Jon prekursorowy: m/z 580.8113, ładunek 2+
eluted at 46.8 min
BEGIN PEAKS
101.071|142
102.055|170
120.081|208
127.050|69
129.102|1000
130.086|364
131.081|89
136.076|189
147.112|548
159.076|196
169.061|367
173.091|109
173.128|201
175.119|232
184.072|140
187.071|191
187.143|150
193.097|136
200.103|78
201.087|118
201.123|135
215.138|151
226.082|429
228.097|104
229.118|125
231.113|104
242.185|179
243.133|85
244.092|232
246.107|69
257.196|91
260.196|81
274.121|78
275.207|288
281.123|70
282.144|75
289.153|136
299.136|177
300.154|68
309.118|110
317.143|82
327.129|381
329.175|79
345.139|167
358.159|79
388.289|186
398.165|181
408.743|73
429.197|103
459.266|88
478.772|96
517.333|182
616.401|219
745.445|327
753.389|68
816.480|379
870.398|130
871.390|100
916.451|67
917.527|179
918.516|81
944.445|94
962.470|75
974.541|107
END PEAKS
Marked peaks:
ion	m/z
y1	147.112
y2	275.207
y3	388.289
y4	517.333
y5	616.401
y6	745.445
y7	816.480
y7++	408.743
y8	917.527
y8++	459.266
y9	974.541
b2	187.071
b3	244.092
b4	345.139
y1-H2O	129.102
y1-NH3	130.086
y2-H2O	257.196
y9-H2O++	478.772
b2-H2O	169.061
b3-H2O	226.082
b4-H2O	327.129
b5-H2O	398.165
a2	159.076
a4	317.143
int(TA)	173.091
int(AE)	201.087
int(EV-CO)	201.123
int(EL-CO)	215.138
int(SGT-H2O)	228.097
int(EV)	229.118
int(LK)	242.185
int(EL)	243.133
int(SGT)	246.107
int(AEV-H2O)	282.144
int(AEV)	300.154
int(EVE)	358.159
int(AEVE)	429.197
imm(E)	102.055
Peptide call: [Acetyl]-GSGTAEVELKK (confident)
PTMs: acetylation on the N-terminus | Elemental formula: C49H85N13O19 | Error: -0.4 ppm | Explained intensity: 72% | Bond coverage: 9 of 10 | Organism: Homo sapiens | Order not fixed by the main ion series: G1-S2

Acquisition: The sample was prepared from Homo sapiens. Recorded for this sample: run type: fraction series; material: post-mortem brain tissue; clinical group: dementia; fraction: ERLIC fraction 07. The proteins were cleaved with trypsin. Ion dissociation was performed by HCD.